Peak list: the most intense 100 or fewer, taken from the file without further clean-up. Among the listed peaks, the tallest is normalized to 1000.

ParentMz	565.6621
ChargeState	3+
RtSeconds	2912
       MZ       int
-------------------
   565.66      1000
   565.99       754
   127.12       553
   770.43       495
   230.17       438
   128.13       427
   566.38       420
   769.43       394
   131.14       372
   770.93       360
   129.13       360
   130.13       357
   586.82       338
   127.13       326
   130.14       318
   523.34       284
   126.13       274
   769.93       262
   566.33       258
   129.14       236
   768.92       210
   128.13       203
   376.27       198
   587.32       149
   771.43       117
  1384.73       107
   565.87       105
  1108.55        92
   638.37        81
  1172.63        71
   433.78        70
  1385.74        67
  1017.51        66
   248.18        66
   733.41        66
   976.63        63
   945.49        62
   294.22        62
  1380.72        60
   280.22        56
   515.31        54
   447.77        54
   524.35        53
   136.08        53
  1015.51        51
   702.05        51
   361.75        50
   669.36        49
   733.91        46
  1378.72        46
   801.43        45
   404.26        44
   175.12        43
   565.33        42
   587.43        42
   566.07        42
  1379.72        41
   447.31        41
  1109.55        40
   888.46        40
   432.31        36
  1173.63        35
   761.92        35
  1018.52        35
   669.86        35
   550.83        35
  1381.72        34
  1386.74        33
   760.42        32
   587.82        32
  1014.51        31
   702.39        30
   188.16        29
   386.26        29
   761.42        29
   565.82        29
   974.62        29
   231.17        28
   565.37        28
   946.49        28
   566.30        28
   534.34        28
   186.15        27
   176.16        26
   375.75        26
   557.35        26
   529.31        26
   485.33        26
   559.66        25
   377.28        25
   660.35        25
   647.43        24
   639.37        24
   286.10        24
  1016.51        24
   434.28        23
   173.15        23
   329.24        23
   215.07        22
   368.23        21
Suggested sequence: [+229.1629]-K[+229.1629]YGSYDFK[+229.1629] (99%)
PTMs: a TMT 6/10/11-plex tag on the N-terminus, a TMT 6/10/11-plex tag on K1 and a TMT 6/10/11-plex tag on K8
Elemental formula: C72[13C]12H126N13[15N]3O20
Precursor mass error: -0.2 ppm
Share of listed intensity explained: 64%
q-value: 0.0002
Ion assignments: reporter (126.13), reporter (127.12), reporter (127.13), reporter (128.13), reporter (128.13), reporter (129.13), reporter (129.14), reporter (130.13), reporter (130.14), reporter (131.14), imm(Y) (136.08), intact tag (230.17), intact tag iso1 (231.17), b1^2 (294.22), b2^2 (375.75), y1 (376.27), y1 iso1 (377.28), b3^2 (404.26), b4^2 (447.77), y2 (523.34), y2 iso1 (524.35), b5^2 (529.31), p-H2O^3 (559.66), p^3 (565.66), p^3 iso1 (565.99), p^3 iso2 (566.33), b6^2 (586.82), b6^2 iso1 (587.32), b1 (587.43), b6^2 iso2 (587.82), y3 (638.37), y3 iso1 (639.37), b7^2 (660.35), y4 (801.43), y5 (888.46), y6 (945.49), y6 iso1 (946.49), y7 (1108.55), y7 iso1 (1109.55), b6 (1172.63), b6 iso1 (1173.63)

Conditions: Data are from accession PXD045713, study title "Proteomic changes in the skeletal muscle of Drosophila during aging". Origin (species): Drosophila melanogaster. Experimental condition: run type: fraction series; strain: w1118; material: thorax (skeletal muscle), male; mixed conditions: age 1 week and 8 weeks; fraction: 5. Protease used: trypsin. MS/MS on Orbitrap Fusion, fragmentation by HCD.